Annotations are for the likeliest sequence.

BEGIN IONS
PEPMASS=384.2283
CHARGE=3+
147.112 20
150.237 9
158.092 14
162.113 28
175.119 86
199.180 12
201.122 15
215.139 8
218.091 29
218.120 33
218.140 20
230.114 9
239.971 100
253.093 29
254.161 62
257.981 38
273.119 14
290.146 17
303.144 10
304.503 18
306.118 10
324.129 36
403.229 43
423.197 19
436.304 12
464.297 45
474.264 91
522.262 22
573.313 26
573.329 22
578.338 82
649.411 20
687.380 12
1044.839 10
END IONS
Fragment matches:
mz,ion
175.119,y1+
290.146,y2+
403.229,y3+
474.264,y4+
573.329,y5+
687.380,y6+
254.161,b2+
464.297,b4+
578.338,b5+
158.092,y1-NH3+
273.119,y2-NH3+
436.304,a4+
Candidate: RPPINVAIDR
Conf.: 99%
Next best: nothing close
Molecular formula: C50H87N17O14; Precursor error: +1.1 ppm; Bonds covered: 7 of 9; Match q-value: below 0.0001; Source protein: Ribonuclease P protein subunit p30 (RPP30, P78346); Order not fixed by the main ion series: R1-P2, P3-I4

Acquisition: The sample was prepared from Homo sapiens. Digestion: trypsin. The instrument used was Q Exactive HF. The software merged each recognised isotope cluster into one peak at charge 1.